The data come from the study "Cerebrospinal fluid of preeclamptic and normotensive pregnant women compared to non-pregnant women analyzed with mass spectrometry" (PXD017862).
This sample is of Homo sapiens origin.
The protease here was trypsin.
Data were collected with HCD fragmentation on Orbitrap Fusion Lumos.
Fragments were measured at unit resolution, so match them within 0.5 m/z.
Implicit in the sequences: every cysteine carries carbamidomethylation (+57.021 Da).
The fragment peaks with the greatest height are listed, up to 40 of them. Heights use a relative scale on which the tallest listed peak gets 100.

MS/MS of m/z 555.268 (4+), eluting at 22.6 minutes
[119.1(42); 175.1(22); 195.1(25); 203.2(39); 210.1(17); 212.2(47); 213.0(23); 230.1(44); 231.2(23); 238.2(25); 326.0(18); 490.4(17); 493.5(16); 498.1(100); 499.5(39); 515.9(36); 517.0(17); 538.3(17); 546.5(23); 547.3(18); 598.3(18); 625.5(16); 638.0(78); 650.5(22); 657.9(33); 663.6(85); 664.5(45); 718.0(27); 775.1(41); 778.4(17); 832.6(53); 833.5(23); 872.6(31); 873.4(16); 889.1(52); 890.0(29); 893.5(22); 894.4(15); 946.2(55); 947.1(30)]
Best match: TQPN[Deamidated]LDNCPFHDQPHLKR
Chance of being right: 50%
Other possibilities: TQPNLDN[Deamidated]CPFHDQPHLKR 30%; TQ[Deamidated]PNLDNCPFHDQPHLKR 10%
The doubt is over which residue is modified.
Species: Homo sapiens
Observed mass: 2217.043 Da
Marked peaks, taking the likeliest candidate: 175.1 y1+, 650.5 y5+, 326.0 y5++, 778.4 y6+, 893.5 y7+, 515.9 y8++, 638.0 y10++, 718.0 y11++, 775.1 y12++, 832.6 y13++, 889.1 y14++, 946.2 y15++, 230.1 b2+, 212.2 b2-H2O+, 538.3 b5-NH3+, 663.6 b11++ or y16+++, 894.4 y7+ M+1